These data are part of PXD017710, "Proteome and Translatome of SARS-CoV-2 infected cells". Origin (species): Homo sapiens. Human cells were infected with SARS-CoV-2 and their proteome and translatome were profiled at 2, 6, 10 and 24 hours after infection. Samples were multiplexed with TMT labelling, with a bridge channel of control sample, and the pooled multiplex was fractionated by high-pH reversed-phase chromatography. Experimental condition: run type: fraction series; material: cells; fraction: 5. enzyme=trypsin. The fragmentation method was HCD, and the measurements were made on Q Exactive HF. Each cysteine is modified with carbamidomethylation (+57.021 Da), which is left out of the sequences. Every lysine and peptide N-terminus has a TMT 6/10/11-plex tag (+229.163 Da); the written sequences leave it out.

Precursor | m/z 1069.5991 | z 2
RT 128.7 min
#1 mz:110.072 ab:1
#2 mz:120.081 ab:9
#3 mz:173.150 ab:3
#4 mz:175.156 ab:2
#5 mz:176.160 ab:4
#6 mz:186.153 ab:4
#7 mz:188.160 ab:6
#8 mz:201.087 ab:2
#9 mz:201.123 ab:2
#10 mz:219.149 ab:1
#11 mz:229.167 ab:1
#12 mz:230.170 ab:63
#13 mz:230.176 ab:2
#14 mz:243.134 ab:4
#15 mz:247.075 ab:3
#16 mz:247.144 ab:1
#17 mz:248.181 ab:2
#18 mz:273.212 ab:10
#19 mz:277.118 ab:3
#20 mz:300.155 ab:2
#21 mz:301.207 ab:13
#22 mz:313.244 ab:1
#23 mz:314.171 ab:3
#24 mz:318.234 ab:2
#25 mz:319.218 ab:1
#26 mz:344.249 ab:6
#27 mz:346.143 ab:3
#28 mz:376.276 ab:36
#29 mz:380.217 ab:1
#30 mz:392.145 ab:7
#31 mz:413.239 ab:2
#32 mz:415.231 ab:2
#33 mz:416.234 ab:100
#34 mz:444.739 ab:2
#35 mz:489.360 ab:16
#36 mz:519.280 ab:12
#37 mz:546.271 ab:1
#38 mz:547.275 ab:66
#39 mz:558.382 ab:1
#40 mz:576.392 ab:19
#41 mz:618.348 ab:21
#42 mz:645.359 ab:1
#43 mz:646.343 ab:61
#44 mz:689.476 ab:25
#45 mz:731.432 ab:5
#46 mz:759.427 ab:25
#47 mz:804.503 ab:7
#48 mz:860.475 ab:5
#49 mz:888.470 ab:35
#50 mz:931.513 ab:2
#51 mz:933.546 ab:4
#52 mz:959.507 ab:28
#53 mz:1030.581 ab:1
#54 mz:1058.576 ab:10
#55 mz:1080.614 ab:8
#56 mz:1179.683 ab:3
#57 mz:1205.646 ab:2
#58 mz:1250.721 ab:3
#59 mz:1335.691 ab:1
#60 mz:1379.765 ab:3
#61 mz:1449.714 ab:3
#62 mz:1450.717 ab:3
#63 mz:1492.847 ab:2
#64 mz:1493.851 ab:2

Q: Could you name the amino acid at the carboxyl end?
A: K, that is, lysine.

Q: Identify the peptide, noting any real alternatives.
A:
1. ADMVIEAVFEDLSLK | 0.99

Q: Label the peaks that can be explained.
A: 120.081 = Imm-F; 201.087 = int(EA); 201.123 = int(LS); 219.149 = int(VF-CO); 230.170 = whole tag; 243.134 = int(IE); 247.075 = int(DM); 247.144 = int(VF); 273.212 = a1; 277.118 = int(FE); 300.155 = int(EAV); 301.207 = b1; 314.171 = int(IEA); 346.143 = int(DMV); 376.276 = y1; 392.145 = int(FED); 413.239 = int(VIEA); 416.234 = b2; 489.360 = y2; 519.280 = a3; 547.275 = b3; 558.382 = y3-H2O; 576.392 = y3; 618.348 = a4; 646.343 = b4; 689.476 = y4; 731.432 = a5; 759.427 = b5; 804.503 = y5; 860.475 = a6; 888.470 = b6; 931.513 = a7; 933.546 = y6; 959.507 = b7; 1030.581 = a8; 1058.576 = b8; 1080.614 = y7; 1179.683 = y8; 1205.646 = b9; 1250.721 = y9; 1379.765 = y10; 1449.714 = b11; 1450.717 = b11 iso1; 1492.847 = y11; 1493.851 = y11 iso1